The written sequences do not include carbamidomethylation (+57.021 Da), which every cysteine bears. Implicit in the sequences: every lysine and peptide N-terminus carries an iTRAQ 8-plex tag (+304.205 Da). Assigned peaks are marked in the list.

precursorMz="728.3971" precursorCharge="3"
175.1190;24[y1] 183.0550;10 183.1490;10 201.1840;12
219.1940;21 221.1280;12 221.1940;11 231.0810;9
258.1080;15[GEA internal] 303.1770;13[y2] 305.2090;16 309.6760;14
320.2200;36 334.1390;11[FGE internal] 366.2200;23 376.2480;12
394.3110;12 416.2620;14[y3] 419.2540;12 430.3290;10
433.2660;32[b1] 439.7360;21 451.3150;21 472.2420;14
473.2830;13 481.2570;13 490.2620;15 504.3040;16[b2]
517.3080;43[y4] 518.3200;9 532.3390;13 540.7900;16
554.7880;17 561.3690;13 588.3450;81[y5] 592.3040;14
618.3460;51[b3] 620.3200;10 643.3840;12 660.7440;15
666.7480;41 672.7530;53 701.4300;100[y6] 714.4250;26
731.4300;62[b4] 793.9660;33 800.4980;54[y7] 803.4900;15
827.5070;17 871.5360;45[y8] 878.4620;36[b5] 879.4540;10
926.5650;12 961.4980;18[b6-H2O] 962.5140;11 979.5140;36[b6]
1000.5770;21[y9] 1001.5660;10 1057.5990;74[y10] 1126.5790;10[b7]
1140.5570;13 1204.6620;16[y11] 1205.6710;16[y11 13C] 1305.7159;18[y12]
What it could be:
* QANLM[Oxidation]TFGEAVLATIQR (99%)
Precursor error: -1.3 ppm | Share of listed intensity explained: 54% | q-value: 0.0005 | Species: Phaeodactylum tricornutum | Precursor neutral mass: 2182.169 Da

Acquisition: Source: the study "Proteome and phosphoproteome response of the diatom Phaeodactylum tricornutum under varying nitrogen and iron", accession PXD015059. Biological source: Phaeodactylum tricornutum. Sample conditions: material: cells. The protein sample was treated with trypsin for digestion. Acquired on LTQ Orbitrap Velos.